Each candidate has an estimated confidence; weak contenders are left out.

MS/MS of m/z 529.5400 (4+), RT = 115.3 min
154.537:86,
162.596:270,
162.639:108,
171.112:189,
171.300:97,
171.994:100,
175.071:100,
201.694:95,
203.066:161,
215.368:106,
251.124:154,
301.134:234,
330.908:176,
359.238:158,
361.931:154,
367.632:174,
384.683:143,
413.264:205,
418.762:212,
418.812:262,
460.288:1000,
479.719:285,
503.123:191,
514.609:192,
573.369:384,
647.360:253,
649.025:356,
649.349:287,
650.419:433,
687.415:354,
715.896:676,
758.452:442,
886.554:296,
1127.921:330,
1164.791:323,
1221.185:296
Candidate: GISDLAQHYLMKANITAIR
Posterior probability: 99%
PTMs: none
Chemical formula: C93H155N27O27S
Calculated mass: 2114.1306 Da
Error: +0.1 ppm
Share of listed intensity explained: 47%
Matched peaks:
171.112 → b2
175.071 → internal SD-CO
203.066 → internal SD
359.238 → y3
460.288 → y4
573.369 → y5
647.360 → y11++
649.025 → y17+++
687.415 → y6
715.896 → y12++
758.452 → y7
886.554 → y8

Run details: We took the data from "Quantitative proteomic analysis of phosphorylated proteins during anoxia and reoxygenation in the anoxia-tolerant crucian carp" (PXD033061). Sample species: Carassius carassius. Experimental condition: material: brain; extract: phosphopeptides (TiO2 enrichment). Proteolysis: trypsin. The mass spectrometer was Q Exactive.